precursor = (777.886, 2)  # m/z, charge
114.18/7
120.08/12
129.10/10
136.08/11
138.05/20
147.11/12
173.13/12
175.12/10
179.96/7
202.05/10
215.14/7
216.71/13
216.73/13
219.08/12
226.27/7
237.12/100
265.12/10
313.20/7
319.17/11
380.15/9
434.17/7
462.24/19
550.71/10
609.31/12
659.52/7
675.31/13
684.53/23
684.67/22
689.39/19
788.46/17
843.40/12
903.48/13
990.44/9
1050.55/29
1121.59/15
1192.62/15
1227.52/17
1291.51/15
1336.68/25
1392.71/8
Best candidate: AM[Oxidation]GSAAFDVGTVLGSR
Certainty: 0.99
Lower-ranked matches: none found
Elemental formula: C65H107N19O23S; Theoretical neutral mass: 1553.7508 Da; Cleavages seen: 9 of 15
Identified fragments: 1050.55 is y10 | 1336.68 is y14 | 689.39 is y7 | 788.46 is y8 | 1121.59 is y11 | 1192.62 is y12 | 903.48 is y9 | 120.08 is imm. F | 219.08 is b2 | 319.17 is y3 | 175.12 is y1 | 434.17 is b5

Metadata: This sample is of Craspedostauros australis origin. Conditions of this sample: material: frustule (cell wall) extract. Enzyme used for proteolysis: trypsin. Instrument = Q Exactive HF.